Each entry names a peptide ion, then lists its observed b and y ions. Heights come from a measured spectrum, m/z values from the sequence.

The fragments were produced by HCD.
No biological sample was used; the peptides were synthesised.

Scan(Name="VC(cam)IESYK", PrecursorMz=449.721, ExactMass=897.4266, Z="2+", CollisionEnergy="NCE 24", Mz=np.array([799.365,639.335,526.251,400.186,397.208,373.190,310.176,260.106,147.113]), i=np.array([722,1000,179,276,138,26,33,446,238]), ann=["y6","y5","y4","y6++","y3","b3","y2","b2","y1"])

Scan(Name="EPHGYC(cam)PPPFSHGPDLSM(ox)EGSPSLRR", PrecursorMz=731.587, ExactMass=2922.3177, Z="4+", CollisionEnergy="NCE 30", Mz=np.array([1248.636,1090.531,1042.005,993.479,944.952,899.748,894.894,871.418,854.062,827.902,780.700,772.442,759.372,744.277,730.862,727.357,695.006,682.335,662.655,635.271,628.389,624.822,581.281,568.280,552.270,469.695,421.169,386.725,372.642,364.162,314.698,227.103,175.119]), i=np.array([18,45,50,112,43,10,22,92,21,89,45,9,324,41,147,1000,101,28,36,26,10,67,43,18,108,32,72,62,8,59,16,21,63]), ann=["y11","y20++","y19++","y18++","y17++","y24+++","b16++","y16++","y23+++","y15++","y21+++","y7","y14++","b6","y13++","y20+++","y19+++","y12++","y18+++","b11++","y5","y11++","y16+++","y10++","y15+++","b8++","b7++","y7++","b6++","b3","y5++","b2","y1"])

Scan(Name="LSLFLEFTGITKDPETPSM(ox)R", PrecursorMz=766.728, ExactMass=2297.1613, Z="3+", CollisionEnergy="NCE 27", Mz=np.array([1177.552,1093.046,1049.530,992.988,948.409,919.454,862.912,833.382,798.390,724.856,674.332,645.822,607.287,589.280,574.360,506.239,461.276,417.195,314.207,201.123,175.119]), i=np.array([121,655,285,813,233,716,1000,818,651,467,345,65,255,136,87,247,250,198,452,428,131]), ann=["y10","y19++","y18++","y17++","y8","y16++","y15++","y7","y14++","y13++","y12++","y11++","y5","y10++","b5","y4","b4","y7++","b3","b2","y1"])

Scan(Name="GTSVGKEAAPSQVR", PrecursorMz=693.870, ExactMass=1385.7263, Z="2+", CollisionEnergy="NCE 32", Mz=np.array([1042.564,985.543,857.448,801.410,730.373,728.405,659.336,657.368,614.836,586.331,571.320,521.786,493.275,402.198,345.177,246.108,175.119,159.076]), i=np.array([628,157,1000,109,157,676,184,450,143,674,71,200,117,67,93,144,217,58]), ann=["y10","y9","y8","b9","b8","y7","b7","y6","y12++","y5","y11++","y10++","y9++","b5","b4","b3","y1","b2"])

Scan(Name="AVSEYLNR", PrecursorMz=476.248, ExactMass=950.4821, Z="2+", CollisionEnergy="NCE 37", Mz=np.array([880.452,781.384,694.352,565.309,402.246,391.196,387.187,289.162,283.158,258.145,175.119,171.113]), i=np.array([19,1000,152,622,233,24,7,161,8,44,340,394]), ann=["y7","y6","y5","y4","y3","y6++","b4","y2","y4++","b3","y1","b2"])

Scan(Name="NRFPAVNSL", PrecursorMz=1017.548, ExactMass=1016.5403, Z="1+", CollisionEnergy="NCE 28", Mz=np.array([886.453,747.404,600.335,418.220,271.151]), i=np.array([633,496,1000,571,500]), ann=["b8","y7","y6","b3","b2"])

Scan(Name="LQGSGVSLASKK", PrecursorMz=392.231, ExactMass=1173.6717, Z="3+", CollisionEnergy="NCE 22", Mz=np.array([933.536,876.515,789.483,742.409,732.461,633.393,629.325,546.361,542.293,531.301,514.790,467.272,443.225,438.761,433.277,395.245,366.734,362.240,317.200,299.171,275.208,273.684,242.150,217.142,181.624,147.113]), i=np.array([3,6,24,6,8,179,40,87,36,273,3,1000,48,39,243,51,9,65,111,7,11,47,167,20,1,23]), ann=["y10","y9","y8","b8","y7","y6","b7","y5","b6","y11++","b11++","y10++","b5","y9++","y4","y8++","y7++","y3","y6++","b3","y2","y5++","b2","y4++","y3++","y1"])

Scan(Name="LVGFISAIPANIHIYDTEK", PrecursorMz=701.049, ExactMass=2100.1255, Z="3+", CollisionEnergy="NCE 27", Mz=np.array([1571.806,1484.774,1413.737,1300.653,1203.600,1132.563,1018.520,994.528,944.994,916.483,905.436,842.949,786.407,768.377,742.891,707.372,688.403,655.293,650.830,602.304,566.785,530.334,492.230,417.250,377.203,276.155,270.181,213.160,147.113]), i=np.array([17,11,29,739,16,40,27,13,259,27,103,264,579,31,117,244,26,61,1000,12,11,55,14,196,59,25,204,330,44]), ann=["y14","y13","y12","y11","y10","y9","y8","y18++","y17++","y16++","y7","y15++","y14++","y6","y13++","y12++","b7","y5","y11++","y10++","y9++","b5","y4","b4","y3","y2","b3","b2","y1"])

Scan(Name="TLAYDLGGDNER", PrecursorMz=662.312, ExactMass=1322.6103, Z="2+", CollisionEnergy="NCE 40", Mz=np.array([1222.570,1109.486,1038.449,875.385,760.358,647.274,590.253,564.266,533.231,418.204,304.162,286.176,215.139,175.119]), i=np.array([6,260,188,301,520,460,109,14,28,475,58,242,1000,324]), ann=["y11","y10","y9","y8","y7","y6","y5","b5","y4","y3","y2","b3","b2","y1"])

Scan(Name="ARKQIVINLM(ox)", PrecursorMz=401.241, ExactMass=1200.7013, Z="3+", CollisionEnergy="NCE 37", Mz=np.array([923.578,809.536,696.452,597.383,484.299,462.293,405.271,356.240,348.729,299.195,279.137,242.653,178.624,166.053]), i=np.array([204,93,245,272,427,51,40,413,107,130,154,138,23,1000]), ann=["b8","b7","b6","b5","b4","b8++","b7++","b3","b6++","b5++","y2","b4++","b3++","y1"])

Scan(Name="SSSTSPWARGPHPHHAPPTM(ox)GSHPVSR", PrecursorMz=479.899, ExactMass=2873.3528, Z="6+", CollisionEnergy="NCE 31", Mz=np.array([1084.520,886.420,743.353,739.385,695.338,626.809,595.331,591.290,565.270,542.764,541.932,509.581,494.237,480.730,463.895,458.272,443.714,394.529,370.196,362.178,361.219,298.169,262.151,229.640,175.119,175.071]), i=np.array([39,37,50,171,51,99,130,929,72,369,160,40,191,619,85,1000,253,515,86,54,108,96,95,449,142,416]), ann=["y10","y8","b14++","y7","y13++","y12++","y5","y11++","b16+++","y10++","y15+++","y14+++","y9++","b9++","y13+++","y4","y8++","y11+++","y7++","y10+++","y3","y5++","y2","y4++","y1","b2"])